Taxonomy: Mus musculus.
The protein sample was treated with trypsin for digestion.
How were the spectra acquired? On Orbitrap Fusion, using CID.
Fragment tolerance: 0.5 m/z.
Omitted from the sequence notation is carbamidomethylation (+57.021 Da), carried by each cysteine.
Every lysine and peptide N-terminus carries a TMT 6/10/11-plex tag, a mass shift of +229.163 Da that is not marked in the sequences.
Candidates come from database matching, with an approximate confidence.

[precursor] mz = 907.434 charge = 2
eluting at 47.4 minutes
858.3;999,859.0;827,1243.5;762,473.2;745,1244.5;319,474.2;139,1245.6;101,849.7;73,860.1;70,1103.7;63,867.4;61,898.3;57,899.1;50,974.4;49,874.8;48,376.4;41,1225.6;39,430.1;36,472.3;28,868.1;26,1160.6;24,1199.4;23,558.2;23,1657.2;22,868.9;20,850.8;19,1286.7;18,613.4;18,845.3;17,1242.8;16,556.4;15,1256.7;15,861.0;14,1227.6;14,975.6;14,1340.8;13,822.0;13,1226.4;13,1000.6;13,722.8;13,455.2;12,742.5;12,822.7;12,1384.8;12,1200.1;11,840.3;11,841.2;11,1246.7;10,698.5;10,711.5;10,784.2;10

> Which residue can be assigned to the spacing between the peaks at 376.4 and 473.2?
Gap 96.8: proline (P), residue mass 97.1.

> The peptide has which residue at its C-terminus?
Lysine, written K.

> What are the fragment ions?
mz,ion
858.3,prec-98(2+)
1243.5,b11-98
473.2,y2
1244.5,b11-98 13C
474.2,y2 13C
1103.7,b9
898.3,prec-18(2+)
974.4,b8
376.4,y1
430.1,b2
1160.6,b10
1199.4,y8
558.2,b4
1286.7,y11-98
613.4,y4-98
556.4,y3-98
975.6,b8 13C

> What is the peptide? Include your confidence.
AEGAGTEEEGT(+79.97)PK
Confidence in the match: 0.99

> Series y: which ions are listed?
y1, y2 and y8.

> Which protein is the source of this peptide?
Brain acid soluble protein 1 (Basp1, Q91XV3), residues 26 to 38.

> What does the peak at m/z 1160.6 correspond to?
The ion observed at m/z 1160.6 is b10. It represents the first 10 residues (AEGAGTEEEG), charge 1+.

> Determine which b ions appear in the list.
b2, b4, b8, b9 and b10.